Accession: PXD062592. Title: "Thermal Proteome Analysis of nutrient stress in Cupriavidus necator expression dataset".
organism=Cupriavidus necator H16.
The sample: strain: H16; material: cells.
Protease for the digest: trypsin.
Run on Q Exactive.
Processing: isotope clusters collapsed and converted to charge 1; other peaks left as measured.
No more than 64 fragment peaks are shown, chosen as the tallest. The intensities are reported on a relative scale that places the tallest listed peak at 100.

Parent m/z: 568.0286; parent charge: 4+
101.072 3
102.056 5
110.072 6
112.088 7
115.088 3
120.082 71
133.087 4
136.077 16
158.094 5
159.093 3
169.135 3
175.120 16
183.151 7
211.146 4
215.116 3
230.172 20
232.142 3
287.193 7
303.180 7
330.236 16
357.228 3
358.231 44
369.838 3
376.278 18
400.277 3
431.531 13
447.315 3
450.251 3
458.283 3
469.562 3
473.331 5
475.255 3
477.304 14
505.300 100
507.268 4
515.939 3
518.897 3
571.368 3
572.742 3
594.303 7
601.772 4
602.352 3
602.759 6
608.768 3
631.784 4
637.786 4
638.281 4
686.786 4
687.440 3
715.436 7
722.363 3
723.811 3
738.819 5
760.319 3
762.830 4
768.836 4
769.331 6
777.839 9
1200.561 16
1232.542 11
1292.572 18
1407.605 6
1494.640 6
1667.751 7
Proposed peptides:
  [TMT6plex]-GAFPLFDANAYLQSGFAGR with a calcium ion in place of two protons (+37.947 Da) (unlocalised) (confidence 90%)
Precursor neutral mass: 2268.085 Da
Peaks accounted for: 505.300 is b3, 120.082 is immonium F, 358.231 is b2, 230.172 is tag ion, 175.120 is y1, 136.077 is immonium Y, 330.236 is a2, 1200.561 is b9, 477.304 is a3, 777.839 is y14(2+), 112.088 is immonium R-NH3, 1667.751 is y15, 287.193 is b1, 715.436 is b5, 183.151 is internal PL-CO, 594.303 is y6, 303.180 is y3, 1407.605 is y13, 769.331 is y14-NH3(2+), 158.094 is y1-NH3, 507.268 is y5, 211.146 is internal PL, 768.836 is y14-H2O(2+), 722.363 is y7, 602.352 is b4, 687.440 is a5, 101.072 is immonium Q, 215.116 is y2-NH3, 232.142 is y2, 450.251 is y4